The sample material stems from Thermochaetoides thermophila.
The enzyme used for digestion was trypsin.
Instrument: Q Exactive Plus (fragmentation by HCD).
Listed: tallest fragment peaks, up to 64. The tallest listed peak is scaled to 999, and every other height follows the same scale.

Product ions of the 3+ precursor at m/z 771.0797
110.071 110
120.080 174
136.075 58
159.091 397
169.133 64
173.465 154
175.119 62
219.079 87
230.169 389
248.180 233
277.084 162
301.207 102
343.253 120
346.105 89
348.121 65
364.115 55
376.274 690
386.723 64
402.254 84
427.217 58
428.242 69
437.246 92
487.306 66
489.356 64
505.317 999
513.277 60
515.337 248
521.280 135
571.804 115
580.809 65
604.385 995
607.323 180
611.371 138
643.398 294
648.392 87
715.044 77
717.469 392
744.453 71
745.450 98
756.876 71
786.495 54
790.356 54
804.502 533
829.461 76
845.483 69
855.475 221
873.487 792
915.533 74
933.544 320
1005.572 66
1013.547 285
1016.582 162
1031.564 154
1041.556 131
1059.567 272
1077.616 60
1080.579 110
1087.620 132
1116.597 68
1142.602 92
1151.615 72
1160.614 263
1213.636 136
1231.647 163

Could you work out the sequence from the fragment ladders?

The uncharged mass of the precursor at m/z 771.0797 (3+) is 2310.217 Da.

For the y series, read from the C-terminus and start from water plus a proton (19.018):
y1 376.274: +357.256 = K(+229.16)
y2 505.317: +129.043 = E
y3 604.385: +99.068 = V
y4 717.469: +113.084 = L/I
y5 804.502: +87.033 = S
y6 933.544: +129.042 = E
y7 1080.579: +147.035 = M(+15.99)
y8 1151.615: +71.036 = A
Interval from the last y ion to the full peptide (MH+): 1159.61 = a gap, left open

Series: b; read from: N-terminus; start: a proton (1.007):
b1 301.207: +300.200 = A with the terminal +229.16
b2 402.254: +101.047 = T
b3 515.337: +113.083 = L/I
b4 643.398: +128.061 = Q
b6 873.487: +230.089 = a gap, perhaps E + T, or M + V
b7 1059.567: +186.080 = W
b8 1160.614: +101.047 = T
b9 1231.647: +71.033 = A

From these steps alone: (+229.16)-ATLQ(230.089 Da)WTAM(+15.99)ESLVEK(+229.16). L is written for L/I.

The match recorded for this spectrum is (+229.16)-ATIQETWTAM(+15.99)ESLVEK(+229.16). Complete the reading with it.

Gap 230.089 -> ET (230.090)
Calculated mass 2310.218 Da; observed 2310.217 Da.

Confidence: 99%
Ion assignments: 505.32: y2; 604.39: y3; 873.49: b6; 376.27: y1; 804.50: y5; 159.09: Imm-W; 717.47: y4; 230.17: intact tag; 933.54: y6; 643.40: b4; 1059.57: b7; 1160.61: b8; 515.34: b3; 855.48: b6-18; 1231.65: b9; 277.08: internal M(+15.99)E; 1016.58: y7-64; 1031.56: a7; 1213.64: b9-18; 1087.62: y8-64; 1041.56: b7-18; 1080.58: y7; 301.21: b1; 1142.60: b8-18; 346.11: internal M(+15.99)ES-18; 219.08: internal AM(+15.99); 402.25: b2; 915.53: y6-18; 1151.62: y8; 487.31: y2-18; 348.12: internal AM(+15.99)E; 364.12: internal M(+15.99)ES; 786.50: y5-18